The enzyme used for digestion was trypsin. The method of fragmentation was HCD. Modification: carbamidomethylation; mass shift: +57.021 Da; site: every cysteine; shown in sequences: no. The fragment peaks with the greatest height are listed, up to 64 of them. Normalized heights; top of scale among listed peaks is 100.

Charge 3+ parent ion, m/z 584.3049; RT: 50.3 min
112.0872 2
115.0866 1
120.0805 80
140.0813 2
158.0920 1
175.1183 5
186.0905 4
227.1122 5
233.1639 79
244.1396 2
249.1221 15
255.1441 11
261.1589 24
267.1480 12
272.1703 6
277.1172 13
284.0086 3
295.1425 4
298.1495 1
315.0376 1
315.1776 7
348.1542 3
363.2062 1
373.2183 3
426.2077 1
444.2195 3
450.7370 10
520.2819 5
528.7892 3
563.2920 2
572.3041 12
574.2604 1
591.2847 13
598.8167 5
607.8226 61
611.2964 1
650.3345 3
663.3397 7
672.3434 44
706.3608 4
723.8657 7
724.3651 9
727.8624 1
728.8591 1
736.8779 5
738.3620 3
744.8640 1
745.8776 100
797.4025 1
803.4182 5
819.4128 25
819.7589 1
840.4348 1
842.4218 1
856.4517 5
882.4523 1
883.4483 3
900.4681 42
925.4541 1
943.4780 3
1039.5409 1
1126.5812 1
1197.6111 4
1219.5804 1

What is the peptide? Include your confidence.
1. IFFEASRPPWFTPR, 99%

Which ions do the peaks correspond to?
175.1183 y1 | 272.1703 y2 | 373.2183 y3 | 520.2819 y4 | 706.3608 y5 | 803.4182 y6 | 900.4681 y7 | 450.7370 y7(2+) | 528.7892 y8(2+) | 572.3041 y9(2+) | 607.8226 y10(2+) | 672.3434 y11(2+) | 745.8776 y12(2+) | 819.4128 y13(2+) | 261.1589 b2 | 158.0920 y1-NH3 | 255.1441 y2-NH3 | 882.4523 y7-H2O | 883.4483 y7-NH3 | 1039.5409 y8-NH3 | 1126.5812 y9-NH3 | 1197.6111 y10-NH3 | 598.8167 y10-H2O(2+) | 663.3397 y11-H2O(2+) | 736.8779 y12-H2O(2+) | 233.1639 a2 | 244.1396 int. SR | 249.1221 int. FT | 267.1480 int. FF-CO | 277.1172 int. FE | 295.1425 int. FF | 315.1776 int. ASR | 348.1542 int. FEA | 444.2195 int. EASR | 112.0872 immonium R-NH3 | 120.0805 immonium F

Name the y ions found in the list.
y1, y2, y3, y4, y5, y6, y7, y8, y9, y10, y11, y12 and y13.

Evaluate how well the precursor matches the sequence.
The error is -3.6 ppm relative to the theoretical m/z of 584.3070.

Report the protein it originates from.
Ubiquitin carboxyl-terminal hydrolase 38 (USP38, Q8NB14), residues 507 to 520.

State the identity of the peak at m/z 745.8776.
It is y12(2+) at m/z 745.8776: the last 12 residues (FEASRPPWFTPR), charge 2+.